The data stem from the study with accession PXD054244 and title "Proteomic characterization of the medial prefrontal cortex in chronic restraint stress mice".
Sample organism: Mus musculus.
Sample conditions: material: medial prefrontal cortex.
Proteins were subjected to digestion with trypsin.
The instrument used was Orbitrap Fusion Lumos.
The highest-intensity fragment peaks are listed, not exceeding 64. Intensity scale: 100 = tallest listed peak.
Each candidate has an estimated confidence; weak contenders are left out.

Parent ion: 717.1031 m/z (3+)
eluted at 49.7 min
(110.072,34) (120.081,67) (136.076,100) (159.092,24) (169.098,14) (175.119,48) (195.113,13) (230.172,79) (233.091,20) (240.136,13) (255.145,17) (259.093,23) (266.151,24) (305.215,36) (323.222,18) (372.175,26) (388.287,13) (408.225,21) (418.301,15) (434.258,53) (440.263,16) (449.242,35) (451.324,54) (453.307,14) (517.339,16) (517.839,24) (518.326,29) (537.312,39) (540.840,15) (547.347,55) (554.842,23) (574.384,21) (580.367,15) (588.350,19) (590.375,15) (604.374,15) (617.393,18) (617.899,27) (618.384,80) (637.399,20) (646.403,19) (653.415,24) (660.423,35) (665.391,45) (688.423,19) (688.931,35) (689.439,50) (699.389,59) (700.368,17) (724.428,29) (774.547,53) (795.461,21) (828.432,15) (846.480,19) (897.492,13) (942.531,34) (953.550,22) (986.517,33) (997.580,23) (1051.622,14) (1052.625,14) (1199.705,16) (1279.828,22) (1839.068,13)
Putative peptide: (+304.21)-ELK(+304.21)EVFASWK(+304.21) [near certain, 99%]
Elemental formula: C83[13C]21H164N16[15N]6O25 | Mass error: +5.1 ppm | Backbone bonds with an ion: 8 of 9 | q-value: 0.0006 | Protein match: RAS protein activator like 2 (Rasal2, E9PW37) | Residues: 595-604 | Species: Mus musculus | Residues the ladder does not order: K3-E4
Explained peaks: 451.32 -> y1; 637.40 -> y2; 724.43 -> y3; 795.46 -> y4; 942.53 -> y5; 434.26 -> b1; 547.35 -> b2; 554.84 -> b4²⁺; 604.37 -> b5²⁺; 120.08 -> imm(F); 159.09 -> imm(W); 305.22 -> tag ion